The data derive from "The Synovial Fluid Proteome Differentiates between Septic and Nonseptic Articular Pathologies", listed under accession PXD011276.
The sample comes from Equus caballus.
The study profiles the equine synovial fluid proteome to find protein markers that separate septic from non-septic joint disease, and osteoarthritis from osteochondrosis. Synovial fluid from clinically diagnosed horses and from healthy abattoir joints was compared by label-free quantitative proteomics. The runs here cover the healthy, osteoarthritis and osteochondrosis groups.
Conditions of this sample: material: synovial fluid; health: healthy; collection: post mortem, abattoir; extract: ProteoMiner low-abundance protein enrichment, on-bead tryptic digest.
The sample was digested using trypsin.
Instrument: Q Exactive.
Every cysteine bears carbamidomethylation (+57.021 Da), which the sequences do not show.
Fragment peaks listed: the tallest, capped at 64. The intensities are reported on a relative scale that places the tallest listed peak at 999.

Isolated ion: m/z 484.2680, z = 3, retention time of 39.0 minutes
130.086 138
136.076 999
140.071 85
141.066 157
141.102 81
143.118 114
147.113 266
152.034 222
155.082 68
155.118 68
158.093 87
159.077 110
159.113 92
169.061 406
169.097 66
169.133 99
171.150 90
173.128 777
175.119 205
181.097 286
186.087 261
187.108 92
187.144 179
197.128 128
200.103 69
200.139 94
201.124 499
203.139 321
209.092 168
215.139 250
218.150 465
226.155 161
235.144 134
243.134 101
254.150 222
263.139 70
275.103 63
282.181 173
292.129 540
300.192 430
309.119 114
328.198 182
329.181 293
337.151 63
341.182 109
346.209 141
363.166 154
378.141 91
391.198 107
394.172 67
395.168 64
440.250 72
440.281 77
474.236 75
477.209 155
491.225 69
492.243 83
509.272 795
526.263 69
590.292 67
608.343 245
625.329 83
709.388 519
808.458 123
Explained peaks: 147.113 (y1) | 218.150 (y2) | 346.209 (y3) | 509.272 (y4) | 608.343 (y5) | 709.388 (y6) | 808.458 (y7) | 186.087 (b2) | 130.086 (y1-NH3) | 200.139 (y2-H2O) | 201.124 (y2-NH3) | 328.198 (y3-H2O) | 329.181 (y3-NH3) | 492.243 (y4-NH3) | 169.061 (b2-NH3) | 526.263 (b6-H2O) | 625.329 (b7-H2O) | 158.093 (a2) | 141.066 (internal GT-H2O) | 159.077 (internal GT) | 159.113 (internal SV-CO) | 169.097 (internal SV-H2O) | 187.108 (internal SV) | 187.144 (internal TL-CO) | 197.128 (internal TL-H2O) | 200.103 (internal QA) | 215.139 (internal TL) | 235.144 (internal VY-CO) | 263.139 (internal VY) | 282.181 (internal LSV-H2O) | 292.129 (internal YQ) | 300.192 (internal LSV) | 363.166 (internal YQA) | 391.198 (internal VYQ) | 136.076 (imm. Y)
Proposed sequence: GQGTLSVVTVYQAK - very strong, 99%
Modifications: none
Theoretical neutral mass: 1449.7827 Da
Mass error: -0.4 ppm
Bond coverage: 8 of 13
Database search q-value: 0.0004
Species: Equus caballus
Precursor neutral mass: 1449.782 Da
Stretches of unproven order: G1-Q2, G3-V7